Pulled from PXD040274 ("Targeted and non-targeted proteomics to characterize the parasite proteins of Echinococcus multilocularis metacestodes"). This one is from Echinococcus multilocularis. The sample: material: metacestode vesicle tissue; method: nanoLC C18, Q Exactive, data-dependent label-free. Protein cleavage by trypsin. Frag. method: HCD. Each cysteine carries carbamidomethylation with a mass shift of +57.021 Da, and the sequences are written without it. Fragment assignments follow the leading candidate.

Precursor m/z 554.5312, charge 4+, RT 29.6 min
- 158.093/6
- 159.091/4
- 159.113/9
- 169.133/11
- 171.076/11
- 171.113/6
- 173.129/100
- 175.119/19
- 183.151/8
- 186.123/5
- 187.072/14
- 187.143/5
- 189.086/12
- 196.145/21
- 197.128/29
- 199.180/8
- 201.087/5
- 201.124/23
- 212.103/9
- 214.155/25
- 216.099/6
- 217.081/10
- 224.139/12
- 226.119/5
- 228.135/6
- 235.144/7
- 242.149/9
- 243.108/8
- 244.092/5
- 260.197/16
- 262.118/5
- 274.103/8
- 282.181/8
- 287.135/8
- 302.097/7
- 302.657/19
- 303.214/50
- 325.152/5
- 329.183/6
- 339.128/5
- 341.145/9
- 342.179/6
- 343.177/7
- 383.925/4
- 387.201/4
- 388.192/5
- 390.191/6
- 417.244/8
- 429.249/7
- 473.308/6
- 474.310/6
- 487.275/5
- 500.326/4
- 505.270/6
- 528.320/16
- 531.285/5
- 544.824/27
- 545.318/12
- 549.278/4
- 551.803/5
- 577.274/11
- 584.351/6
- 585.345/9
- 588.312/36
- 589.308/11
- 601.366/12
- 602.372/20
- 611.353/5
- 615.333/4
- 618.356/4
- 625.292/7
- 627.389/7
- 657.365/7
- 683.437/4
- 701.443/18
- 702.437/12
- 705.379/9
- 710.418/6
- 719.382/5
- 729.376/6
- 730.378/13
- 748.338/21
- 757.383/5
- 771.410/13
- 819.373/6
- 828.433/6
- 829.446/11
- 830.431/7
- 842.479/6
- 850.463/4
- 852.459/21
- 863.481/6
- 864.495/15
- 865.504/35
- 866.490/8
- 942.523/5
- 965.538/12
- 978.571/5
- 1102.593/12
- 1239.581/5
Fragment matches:
m/z 175.119: y1+
m/z 303.214: y2+
m/z 505.270: y4+
m/z 618.356: y5+
m/z 705.379: y6+
m/z 852.459: y7+
m/z 965.538: y8+
m/z 1102.593: y9+
m/z 551.803: y9++
m/z 771.410: y13++
m/z 201.124: b2+
m/z 158.093: y1-NH3+
m/z 173.129: a2+
m/z 274.103: internal-TDG
m/z 302.097: internal-DGE
m/z 341.145: internal-PNE
m/z 577.274: internal-PNEVH
Hits: {"TVTDGEAPNEVHIFSLSDKR": 0.99}
Molecular formula: C95H151N27O34
Calculated mass: 2214.0917 Da
Error: +1.8 ppm
Share of listed intensity explained: 29%
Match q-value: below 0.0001
Source protein: Epidermal growth factor receptor kinase (EmuJ_000203000, A0A087W156)
Protein positions: 99-118
Protein's organism: Echinococcus multilocularis
Observed mass: 2214.096 Da